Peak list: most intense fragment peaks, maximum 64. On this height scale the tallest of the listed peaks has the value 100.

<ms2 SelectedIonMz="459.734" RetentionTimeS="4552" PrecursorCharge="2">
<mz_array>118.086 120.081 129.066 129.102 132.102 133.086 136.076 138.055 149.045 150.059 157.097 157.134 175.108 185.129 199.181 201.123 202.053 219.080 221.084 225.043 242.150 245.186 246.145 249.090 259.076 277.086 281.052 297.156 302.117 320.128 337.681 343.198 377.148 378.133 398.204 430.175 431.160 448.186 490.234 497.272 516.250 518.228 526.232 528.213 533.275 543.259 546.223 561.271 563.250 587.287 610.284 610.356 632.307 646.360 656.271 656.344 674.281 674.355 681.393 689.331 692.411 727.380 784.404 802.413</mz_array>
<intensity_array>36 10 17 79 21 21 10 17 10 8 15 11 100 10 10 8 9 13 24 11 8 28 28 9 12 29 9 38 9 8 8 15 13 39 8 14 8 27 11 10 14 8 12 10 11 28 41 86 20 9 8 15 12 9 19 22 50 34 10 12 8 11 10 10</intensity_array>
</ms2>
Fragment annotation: 132.10 (y1+); 245.19 (y2+); 249.09 (a2+); 259.08 (b2-H2O+); 277.09 (b2+); 297.16 (internal-PAQ); 378.13 (b3+); 398.20 (internal-TPAQ); 518.23 (a5+); 528.21 (b5-H2O+); 546.22 (b5+); 610.28 (b6-CH4SO+); 656.27 (b6-H2O+); 674.28 (b6+)
Peptide call: M[Oxidation]ETPAQLL, 0.99
Elemental formula: C39H67N9O14S | Calculated mass: 917.4528 Da | Matched intensity: 26% | Bond coverage: 5 of 7

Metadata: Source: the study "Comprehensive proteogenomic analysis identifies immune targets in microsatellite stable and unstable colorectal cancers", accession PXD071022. The sample under study is from Homo sapiens. Experimental condition: material: primary tumor tissue (colon); clinical group: colorectal adenocarcinoma; extract: HLA class I peptides (W6/32 immunoprecipitation). A protease was not used on the sample before the peptides were measured. Measurements were performed with Orbitrap Ascend as the instrument.